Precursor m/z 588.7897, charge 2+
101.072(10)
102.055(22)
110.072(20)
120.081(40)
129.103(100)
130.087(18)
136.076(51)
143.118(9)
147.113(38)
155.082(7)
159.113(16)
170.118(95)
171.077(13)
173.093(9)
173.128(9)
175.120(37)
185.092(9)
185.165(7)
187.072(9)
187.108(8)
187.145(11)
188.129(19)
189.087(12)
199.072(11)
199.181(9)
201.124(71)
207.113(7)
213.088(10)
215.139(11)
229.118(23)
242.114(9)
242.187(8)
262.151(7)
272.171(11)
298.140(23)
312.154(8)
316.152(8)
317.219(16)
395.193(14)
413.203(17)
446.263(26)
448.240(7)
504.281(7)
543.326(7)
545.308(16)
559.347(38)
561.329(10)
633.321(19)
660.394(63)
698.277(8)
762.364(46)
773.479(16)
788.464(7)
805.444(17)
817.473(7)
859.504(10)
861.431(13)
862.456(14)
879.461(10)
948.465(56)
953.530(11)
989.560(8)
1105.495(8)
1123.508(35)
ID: DLSVEEEISR
Confidence: 0.99
Other contenders: nothing close
Modifications: none
Elemental formula: C48H81N13O21
Precursor mass error: -1.8 ppm
Backbone bonds with an ion: 7 of 9
Protein match: Uncharacterized protein (Tb09.160.1610, Q38FM9)
Taxon: Trypanosoma brucei
Measured neutral mass: 1175.565 Da
Peak labels:
  102.06 imm. E
  175.12 y(1)
  201.12 a(2)
  229.12 b(2)
  262.15 y(2)
  298.14 b(3)-H2O
  316.15 b(3)
  504.28 y(4)
  633.32 y(5)
  762.36 y(6)
  861.43 y(7)
  948.47 y(8)

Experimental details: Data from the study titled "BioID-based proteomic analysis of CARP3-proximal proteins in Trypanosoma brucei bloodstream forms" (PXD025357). The specimen is from Trypanosoma brucei. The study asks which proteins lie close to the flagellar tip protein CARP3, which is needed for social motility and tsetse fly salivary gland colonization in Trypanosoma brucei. Recorded for this sample: material: cells; time: bloodstream form. Peptides were generated by digestion with trypsin. Spectra were acquired on Q Exactive. Charge deconvolution was applied to those fragments whose charge was readable.